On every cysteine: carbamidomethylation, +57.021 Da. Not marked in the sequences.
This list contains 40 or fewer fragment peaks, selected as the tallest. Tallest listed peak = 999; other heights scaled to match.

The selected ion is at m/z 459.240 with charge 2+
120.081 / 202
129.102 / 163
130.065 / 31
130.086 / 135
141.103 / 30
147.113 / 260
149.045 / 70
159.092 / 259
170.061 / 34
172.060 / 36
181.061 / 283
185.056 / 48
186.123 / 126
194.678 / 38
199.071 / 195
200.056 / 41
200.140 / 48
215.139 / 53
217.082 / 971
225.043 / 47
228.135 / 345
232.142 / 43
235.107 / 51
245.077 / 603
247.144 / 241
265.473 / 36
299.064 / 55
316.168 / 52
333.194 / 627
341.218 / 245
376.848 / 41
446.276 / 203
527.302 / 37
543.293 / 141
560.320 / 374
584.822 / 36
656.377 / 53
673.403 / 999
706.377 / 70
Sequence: DELNIWK, 70%; DELNLWK, 30%
Mass alone cannot separate the I and L versions.
Precursor neutral mass: 916.465 Da
Peak labels, assuming the first: 673.403 -> y5, 217.082 -> a2, 333.194 -> y2, 245.077 -> b2, 560.320 -> y4, 228.135 -> internal LN, 147.113 -> y1, 159.092 -> immonium W, 341.218 -> internal LNI, 446.276 -> y3, 129.102 -> y1-H2O, 543.293 -> y4-NH3, 130.086 -> y1-NH3, 656.377 -> y5-NH3, 316.168 -> y2-NH3, 200.140 -> internal LN-CO, 527.302 -> internal LNIW

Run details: The study's record names Spodoptera frugiperda and Trichoplusia ni. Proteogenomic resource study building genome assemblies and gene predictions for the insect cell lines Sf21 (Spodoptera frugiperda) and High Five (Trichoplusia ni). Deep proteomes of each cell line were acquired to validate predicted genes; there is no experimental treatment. The sample: strain: High Five; material: cells; extract: tryptic peptides, high pH reversed-phase prefractionated; method: MaxQuant Andromeda peak list, HCD FTMS. The digestion used trypsin. Peaks come from MaxQuant's processed lists, in which most multiply charged fragments are given as 1+.